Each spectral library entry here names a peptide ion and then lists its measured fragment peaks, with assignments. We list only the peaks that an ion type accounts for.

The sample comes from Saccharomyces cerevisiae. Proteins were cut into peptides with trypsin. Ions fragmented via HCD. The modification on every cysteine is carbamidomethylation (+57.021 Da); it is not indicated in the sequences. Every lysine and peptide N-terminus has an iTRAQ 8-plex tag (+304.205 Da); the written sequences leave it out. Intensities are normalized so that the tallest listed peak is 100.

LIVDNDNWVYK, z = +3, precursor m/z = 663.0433
(159.092, 100) (imm W)
(202.082, 3) (int. DN-CO)
(215.102, 3) (int. VD)
(230.077, 9) (int. DN)
(305.214, 22) (tag ion)
(345.104, 4) (int. DND)
(390.303, 24) (a1)
(418.298, 76) (b1)
(451.320, 51) (y1)
(503.388, 8) (a2)
(531.382, 85) (b2)
(602.456, 5) (a3)
(614.383, 68) (y2)
(630.451, 31) (b3)
(713.452, 18) (y3)
(745.478, 31) (b4)
(859.519, 7) (b5)
(974.547, 17) (b6)
(1060.593, 5) (a7)
(1071.563, 4) (b7-NH3)
(1088.590, 22) (b7)
Confidence: 0.99